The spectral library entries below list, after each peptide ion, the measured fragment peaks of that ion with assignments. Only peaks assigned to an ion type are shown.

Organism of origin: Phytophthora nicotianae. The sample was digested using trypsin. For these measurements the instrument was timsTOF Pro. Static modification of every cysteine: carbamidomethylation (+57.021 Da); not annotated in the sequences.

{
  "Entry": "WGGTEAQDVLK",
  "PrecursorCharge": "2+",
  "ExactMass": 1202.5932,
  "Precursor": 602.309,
  "mz": [260.197,359.269,474.298,513.212,593.303,673.391,784.416,802.434,828.331,845.353,885.481,903.486,927.390,942.481,960.502,999.513,1017.525],
  "intensity": [4.7,3.6,6.5,5.2,6.8,54.9,5.9,36.3,18.9,3.5,5.2,22.1,4.8,3.6,56.1,3.3,100.0],
  "ann": ["y2","y3","y4","b5-18","p-18(2+)","y6","y7-18","y7","b8-17","b8","y8-18","y8","b9-17","y9-18","y9","y10-18","y10"]
}
Confidence: confident

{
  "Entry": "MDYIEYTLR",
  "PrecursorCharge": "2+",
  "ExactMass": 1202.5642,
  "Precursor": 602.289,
  "mz": [247.073,389.254,410.139,495.232,521.225,523.227,552.317,624.273,652.264,663.348,681.359,794.446,957.510,1072.536,1203.576],
  "intensity": [4.9,4.9,14.2,5.9,3.2,5.2,26.2,2.0,4.8,8.9,100.0,60.8,50.2,37.9,14.9],
  "ann": ["b2","y3","b3","a4","internal DYIE","b4","y4","a5","b5","y5-18","y5","y6","y7","y8","p"]
}
Confidence: confident

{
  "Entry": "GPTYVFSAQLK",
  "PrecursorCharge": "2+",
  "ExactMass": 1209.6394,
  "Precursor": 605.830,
  "mz": [287.137,388.263,459.302,518.269,529.304,546.327,577.322,596.823,665.321,693.397,792.462,955.533,1038.560,1056.578],
  "intensity": [4.7,3.4,13.2,12.9,6.8,27.7,8.9,14.9,4.5,100.0,74.2,60.9,10.6,26.6],
  "ann": ["internal SAQ","y3","y4","b5","y5-17","y5","y10(2+)","p-18(2+)","b6","y6","y7","y8","y9-18","y9"]
}
Confidence: confident

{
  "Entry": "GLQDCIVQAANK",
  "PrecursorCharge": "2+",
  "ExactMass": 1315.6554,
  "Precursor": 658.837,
  "mz": [299.174,332.195,531.286,630.363,649.829,687.308,743.446,903.466,914.444,1018.500,1056.518,1146.550],
  "intensity": [10.4,7.0,57.1,52.7,25.2,15.3,56.4,59.8,5.0,93.7,6.8,100.0],
  "ann": ["b3","y3","y5","y6","p-18(2+)","b6","y7","y8","b8","y9","b10","y10"]
}
Confidence: confident

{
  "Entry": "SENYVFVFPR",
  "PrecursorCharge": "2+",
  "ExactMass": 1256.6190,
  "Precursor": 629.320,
  "mz": [331.124,377.185,419.241,466.195,494.189,518.318,575.240,593.266,665.378,740.324,764.449,927.506,1041.559],
  "intensity": [11.4,5.0,9.6,11.4,16.4,11.2,8.8,17.1,100.0,5.8,72.4,27.5,16.5],
  "ann": ["b3","internal NYV","y3","a4","b4","y4","b5-18","b5","y5","b6","y6","y7","y8"]
}
Confidence: confident

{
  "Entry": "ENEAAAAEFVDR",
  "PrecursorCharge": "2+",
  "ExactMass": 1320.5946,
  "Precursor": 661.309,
  "mz": [226.086,244.093,355.128,373.137,389.219,426.163,427.154,444.179,487.220,497.201,498.192,515.214,536.287,568.239,588.266,639.283,647.320,657.285,665.325,736.368,768.324,807.404,878.439,949.473,1078.520,1321.599],
  "intensity": [3.7,2.8,21.4,9.0,6.8,30.5,2.0,5.8,2.1,15.5,5.0,14.2,19.6,10.7,3.4,5.8,4.3,6.3,40.5,72.8,2.9,100.0,97.4,50.8,18.0,37.4],
  "ann": ["b2-18","b2","b3-18","b3","y3","b4-18","b4-17","b4","a5","b5-18","b5-17","b5","y4","b6-18","y11-17(2+)","b7-18","y5-18","b7","y5","y6","b8-18","y7","y8","y9","y10","p"]
}
Confidence: confident